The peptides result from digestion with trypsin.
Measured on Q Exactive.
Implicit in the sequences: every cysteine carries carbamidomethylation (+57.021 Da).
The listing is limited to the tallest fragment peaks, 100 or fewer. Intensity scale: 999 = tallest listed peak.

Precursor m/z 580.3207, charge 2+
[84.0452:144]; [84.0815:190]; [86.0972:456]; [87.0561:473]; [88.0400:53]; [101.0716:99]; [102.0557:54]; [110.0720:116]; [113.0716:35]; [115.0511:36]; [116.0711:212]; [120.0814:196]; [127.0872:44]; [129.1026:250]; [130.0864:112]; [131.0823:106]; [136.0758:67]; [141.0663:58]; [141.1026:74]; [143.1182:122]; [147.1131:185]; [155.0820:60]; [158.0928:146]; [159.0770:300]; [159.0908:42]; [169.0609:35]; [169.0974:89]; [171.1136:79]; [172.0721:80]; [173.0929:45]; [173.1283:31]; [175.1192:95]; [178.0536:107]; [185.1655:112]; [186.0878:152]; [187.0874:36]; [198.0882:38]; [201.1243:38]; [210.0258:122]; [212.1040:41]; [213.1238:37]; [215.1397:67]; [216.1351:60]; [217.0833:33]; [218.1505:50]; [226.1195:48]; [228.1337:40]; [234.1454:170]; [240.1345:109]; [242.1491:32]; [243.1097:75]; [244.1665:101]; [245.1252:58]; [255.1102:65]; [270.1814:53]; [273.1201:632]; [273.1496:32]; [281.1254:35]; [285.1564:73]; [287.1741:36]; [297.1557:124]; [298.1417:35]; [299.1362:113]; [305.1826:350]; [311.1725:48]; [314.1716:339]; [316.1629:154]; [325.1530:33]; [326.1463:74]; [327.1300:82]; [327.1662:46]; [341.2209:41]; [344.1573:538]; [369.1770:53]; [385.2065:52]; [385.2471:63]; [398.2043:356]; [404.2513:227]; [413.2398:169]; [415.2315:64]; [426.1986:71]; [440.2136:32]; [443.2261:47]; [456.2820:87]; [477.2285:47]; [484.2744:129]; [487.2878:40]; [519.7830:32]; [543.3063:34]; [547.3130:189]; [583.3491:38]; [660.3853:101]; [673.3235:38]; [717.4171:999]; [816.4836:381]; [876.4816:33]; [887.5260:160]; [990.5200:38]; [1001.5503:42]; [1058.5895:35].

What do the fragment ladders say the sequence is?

In neutral form, the 2+ precursor at m/z 580.3207 has a mass of 1158.627 Da.

y-ion ladder, read starting at the C-terminus, from H2O plus a proton (19.018):
y1 147.1131: +128.0953 = K
y2 234.1454: +87.0323 = S
y3 305.1826: +71.0372 = A
y4 404.2513: +99.0687 = V
y5 547.3130: +143.0617 = E(+14.02)
y7 717.4171: +170.1041 = a gap consistent with A + V, or G + L/I
y8 816.4836: +99.0665 = V
y9 887.5260: +71.0424 = A
y11 1058.5895: +171.0635 = a gap consistent with G + N
Last y -> MH+ (whole peptide): 101.04 = T

The b-ion series, read from the N-terminus, with a start of 1.007 (one proton):
b2 159.0770: +158.0697 = a gap consistent with A + S, or G + T
b3 273.1201: +114.0431 = N
b4 344.1573: +71.0372 = A
b5 443.2261: +99.0688 = V

Joining the ladders at b 159.0770 and y 1058.5895: 57.03 = G

Partial sequence: TGNAV[gap 170.1041]E(me)VASK.

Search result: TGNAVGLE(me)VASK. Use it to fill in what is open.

GL weighs 170.106, for the gap of 170.1041.
Its calculated mass is 1158.624 Da, and the precursor gives 1158.627.

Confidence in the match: fairly confident
Labelled peaks: 84.0815 imm. K-NH3, 86.0972 imm. L/I, 87.0561 imm. N, 129.1026 y1-H2O, 130.0864 y1-NH3, 131.0823 a2, 141.0663 b2-H2O, 143.1182 internal AV-CO, 147.1131 y1, 158.0928 internal NA-CO, 159.0770 b2, 171.1136 internal AV, 172.0721 internal GN, 186.0878 internal NA, 216.1351 y2-H2O, 228.1337 internal AVG, 234.1454 y2, 243.1097 internal GNA, 245.1252 a3, 255.1102 b3-H2O, 270.1814 internal VGL, 273.1201 b3, 285.1564 internal NAV, 287.1741 y3-H2O, 305.1826 y3, 314.1716 internal GLE(me), 316.1629 a4, 326.1463 b4-H2O, 327.1300 b4-NH3, 341.2209 internal AVGL, 344.1573 b4, 404.2513 y4, 413.2398 internal VGLE(me), 415.2315 a5, 426.1986 b5-NH3, 443.2261 b5, 547.3130 y5, 717.4171 y7, 816.4836 y8, 887.5260 y9, 1058.5895 y11